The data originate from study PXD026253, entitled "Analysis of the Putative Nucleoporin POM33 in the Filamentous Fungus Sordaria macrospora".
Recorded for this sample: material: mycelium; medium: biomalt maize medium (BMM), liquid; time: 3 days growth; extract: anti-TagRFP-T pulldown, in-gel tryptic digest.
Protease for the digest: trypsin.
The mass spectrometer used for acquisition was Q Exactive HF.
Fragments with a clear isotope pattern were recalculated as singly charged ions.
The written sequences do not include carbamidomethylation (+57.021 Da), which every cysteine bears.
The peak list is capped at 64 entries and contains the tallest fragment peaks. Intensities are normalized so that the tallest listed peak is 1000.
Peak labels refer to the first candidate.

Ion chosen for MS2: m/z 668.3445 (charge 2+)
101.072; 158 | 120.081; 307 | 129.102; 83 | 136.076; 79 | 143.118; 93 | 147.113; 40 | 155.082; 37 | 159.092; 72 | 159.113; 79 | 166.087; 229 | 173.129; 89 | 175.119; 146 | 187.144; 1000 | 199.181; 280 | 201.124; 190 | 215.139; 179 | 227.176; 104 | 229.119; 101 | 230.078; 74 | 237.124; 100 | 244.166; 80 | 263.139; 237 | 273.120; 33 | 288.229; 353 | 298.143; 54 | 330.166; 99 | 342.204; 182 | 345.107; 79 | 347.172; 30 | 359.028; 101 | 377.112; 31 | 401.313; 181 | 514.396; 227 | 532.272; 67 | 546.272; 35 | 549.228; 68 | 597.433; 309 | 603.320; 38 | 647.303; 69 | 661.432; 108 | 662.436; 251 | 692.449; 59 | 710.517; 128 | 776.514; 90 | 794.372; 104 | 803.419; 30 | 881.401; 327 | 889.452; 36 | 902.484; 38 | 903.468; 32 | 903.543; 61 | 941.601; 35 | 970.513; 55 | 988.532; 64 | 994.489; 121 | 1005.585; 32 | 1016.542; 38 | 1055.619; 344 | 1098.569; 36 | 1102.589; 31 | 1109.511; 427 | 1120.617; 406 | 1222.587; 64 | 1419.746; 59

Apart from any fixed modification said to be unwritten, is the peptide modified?
Nope.

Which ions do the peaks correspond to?
120.081 is imm(F); 175.119 is y1+; 199.181 is a2+; 227.176 is b2+; 273.120 is y2-NH3+; 342.204 is b3+; 532.272 is y4+; 647.303 is y5+; 794.372 is y6+; 881.401 is y7+; 994.489 is y8+; 1109.511 is y9+; 1222.587 is y10+

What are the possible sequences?
LLDLSFDEIDR (prob. 99%)

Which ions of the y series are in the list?
y1, y4, y5, y6, y7, y8, y9 and y10.

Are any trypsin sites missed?
No missed cleavages.